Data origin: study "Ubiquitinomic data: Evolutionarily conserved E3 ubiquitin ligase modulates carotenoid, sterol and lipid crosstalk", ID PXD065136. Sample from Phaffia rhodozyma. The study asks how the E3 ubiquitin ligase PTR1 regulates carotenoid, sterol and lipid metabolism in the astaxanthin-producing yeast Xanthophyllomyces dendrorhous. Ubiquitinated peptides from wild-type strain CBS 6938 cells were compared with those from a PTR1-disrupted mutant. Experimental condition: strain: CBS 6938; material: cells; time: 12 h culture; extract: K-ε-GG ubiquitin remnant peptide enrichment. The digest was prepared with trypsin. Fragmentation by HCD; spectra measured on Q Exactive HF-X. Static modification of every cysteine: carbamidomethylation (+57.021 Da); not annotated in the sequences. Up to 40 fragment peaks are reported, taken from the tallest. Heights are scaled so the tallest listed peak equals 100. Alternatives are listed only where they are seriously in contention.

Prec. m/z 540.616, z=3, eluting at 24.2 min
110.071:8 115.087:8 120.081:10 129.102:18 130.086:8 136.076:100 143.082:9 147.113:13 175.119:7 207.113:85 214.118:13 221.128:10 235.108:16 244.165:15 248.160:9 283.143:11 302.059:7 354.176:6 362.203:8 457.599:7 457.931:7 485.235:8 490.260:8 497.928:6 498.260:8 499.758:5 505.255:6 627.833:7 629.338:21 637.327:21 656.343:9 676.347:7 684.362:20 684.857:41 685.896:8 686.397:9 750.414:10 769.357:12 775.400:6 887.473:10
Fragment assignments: 147.113 -> y1; 248.160 -> y2; 362.203 -> y3; 490.260 -> y4; 637.327 -> y5; 750.414 -> y6; 887.473 -> y7; 629.338 -> y9²⁺; 235.108 -> b2; 129.102 -> y1-H2O; 130.086 -> y1-NH3; 499.758 -> y8-NH3²⁺; 684.362 -> y10-H2O²⁺; 684.857 -> y10-NH3²⁺; 207.113 -> a2; 110.071 -> Imm-H; 120.081 -> Imm-F; 136.076 -> Imm-Y
Assignment: AYQK[+114.0429]QHLFQNTK (99%)
Mods: a diglycine remnant of ubiquitin on K4
Formula: C72H110N22O21
Explained intensity: 69%
Backbone bonds with an ion: 9 of 11
Protein match: 40s ribosomal protein s11 (A0A0F7SWC9)
Taxon: Phaffia rhodozyma
Observed mass: 1618.826 Da
Residues whose order the peaks leave open: A1-Y2, K4-Q5